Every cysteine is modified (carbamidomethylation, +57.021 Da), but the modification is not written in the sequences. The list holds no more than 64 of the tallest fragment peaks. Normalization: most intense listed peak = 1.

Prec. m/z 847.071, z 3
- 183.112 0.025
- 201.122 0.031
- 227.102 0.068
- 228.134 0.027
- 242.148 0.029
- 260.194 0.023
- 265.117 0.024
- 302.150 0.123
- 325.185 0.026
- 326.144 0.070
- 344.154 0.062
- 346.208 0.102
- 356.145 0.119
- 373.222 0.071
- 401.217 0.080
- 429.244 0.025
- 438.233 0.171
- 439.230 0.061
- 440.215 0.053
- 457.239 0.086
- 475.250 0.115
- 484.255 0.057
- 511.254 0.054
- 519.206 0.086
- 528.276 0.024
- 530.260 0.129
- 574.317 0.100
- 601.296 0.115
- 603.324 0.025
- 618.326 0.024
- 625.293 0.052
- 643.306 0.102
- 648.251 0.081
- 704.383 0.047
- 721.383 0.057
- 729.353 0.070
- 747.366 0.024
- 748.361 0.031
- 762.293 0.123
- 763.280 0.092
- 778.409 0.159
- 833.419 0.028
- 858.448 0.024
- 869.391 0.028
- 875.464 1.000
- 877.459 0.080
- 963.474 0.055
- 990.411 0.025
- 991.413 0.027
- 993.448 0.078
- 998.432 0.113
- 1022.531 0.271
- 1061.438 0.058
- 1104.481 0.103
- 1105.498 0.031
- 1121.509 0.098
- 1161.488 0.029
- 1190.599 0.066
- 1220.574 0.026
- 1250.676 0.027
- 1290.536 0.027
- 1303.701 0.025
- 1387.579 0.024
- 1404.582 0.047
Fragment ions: 183.112 internal-SL-H2O, 201.122 internal-SL, 227.102 internal-PE, 228.134 internal-NL, 302.150 internal-FPG, 326.144 b4-H2O, 344.154 b4, 346.208 y3, 356.145 internal-PEE, 401.217 internal-PGFV, 429.244 a5, 438.233 y8^2, 439.230 b5-H2O, 440.215 b5-NH3, 457.239 b5, 475.250 y4, 511.254 b6-NH3, 519.206 internal-PEEY, 528.276 b6, 530.260 internal-PGFVE, 574.317 y5, 601.296 internal-PGFVEA, 625.293 b7-H2O, 643.306 b7, 648.251 internal-PEEYE, 721.383 y6, 762.293 internal-PEEYEN, 778.409 y7, 858.448 y8-NH3, 869.391 b9, 875.464 y8, 998.432 b10, 1022.531 y9, 1161.488 b11, 1290.536 b12, 1387.579 b13-NH3, 1404.582 b13
First choice: AANSLADPEEYENLFPGFVEAQK
P(correct): 99%
Share of listed intensity explained: 75%; Neutral mass: 2538.191 Da; Residues the ladder does not order: A1-S4, P8-E9, A21-K23

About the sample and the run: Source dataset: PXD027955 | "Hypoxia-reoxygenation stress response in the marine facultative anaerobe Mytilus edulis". Organism: Mytilus edulis. Sample conditions: material: digestive gland mitochondria; extract: phosphoprotein enrichment; treatment: normoxic control. The peptides come from proteins digested with trypsin. MS/MS acquired on Q Exactive.